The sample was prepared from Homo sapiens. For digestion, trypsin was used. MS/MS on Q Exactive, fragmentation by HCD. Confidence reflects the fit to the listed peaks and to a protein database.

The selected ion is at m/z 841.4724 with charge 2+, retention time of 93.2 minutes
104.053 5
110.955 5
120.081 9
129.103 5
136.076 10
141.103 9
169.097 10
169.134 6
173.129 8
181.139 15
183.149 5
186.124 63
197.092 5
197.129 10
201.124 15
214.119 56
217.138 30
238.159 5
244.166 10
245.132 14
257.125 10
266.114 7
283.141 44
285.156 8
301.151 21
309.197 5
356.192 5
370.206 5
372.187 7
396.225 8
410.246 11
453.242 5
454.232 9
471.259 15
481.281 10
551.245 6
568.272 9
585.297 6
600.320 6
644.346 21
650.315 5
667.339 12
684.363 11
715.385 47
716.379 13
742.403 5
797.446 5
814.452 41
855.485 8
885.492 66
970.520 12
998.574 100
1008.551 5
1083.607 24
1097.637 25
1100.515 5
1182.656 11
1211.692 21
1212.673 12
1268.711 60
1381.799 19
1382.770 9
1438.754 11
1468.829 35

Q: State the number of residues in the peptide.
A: Number of residues: 16.

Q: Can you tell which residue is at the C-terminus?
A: It is arginine (R).

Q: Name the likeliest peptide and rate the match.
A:
1) NVSLGNVLAVAYATQR[+6.0201] (99%)

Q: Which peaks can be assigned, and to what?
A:
| m/z | ion |
|---|---|
| 998.57 | y9 |
| 885.49 | y8 |
| 186.12 | a2 |
| 1268.71 | y12 |
| 214.12 | b2 |
| 715.39 | y6 |
| 283.14 | b3-H2O |
| 814.45 | y7 |
| 1468.83 | y14 |
| 1097.64 | y10 |
| 644.35 | y5 |
| 301.15 | b3 |
| 1211.69 | y11 |
| 1381.80 | y13 |
| 471.26 | b5 |
| 181.14 | y1 |
| 201.12 | internal SL |
| 667.34 | b7-NH3 |
| 410.25 | y3 |
| 684.36 | b7 |
| 136.08 | imm Y |
| 481.28 | y4 |
| 568.27 | b6-NH3 |
| 454.23 | b5-NH3 |
| 396.23 | b4-H2O |
| 173.13 | internal SL-CO |
| 285.16 | internal LGN |
| 372.19 | internal SLGN |
| 585.30 | b6 |
| 309.20 | y2 |
| 797.45 | b8 |
| 453.24 | b5-H2O |
| 197.09 | b2-NH3 |

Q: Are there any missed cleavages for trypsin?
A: No site was missed.

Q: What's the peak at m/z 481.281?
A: The identity of the m/z 481.281 peak is y4: the last 4 residues (ATQR), charge 1+.

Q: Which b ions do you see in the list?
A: b2, b3, b5, b6, b7 and b8.

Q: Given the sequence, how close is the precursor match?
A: The m/z calculates to 841.4700, so the error is +2.9 ppm.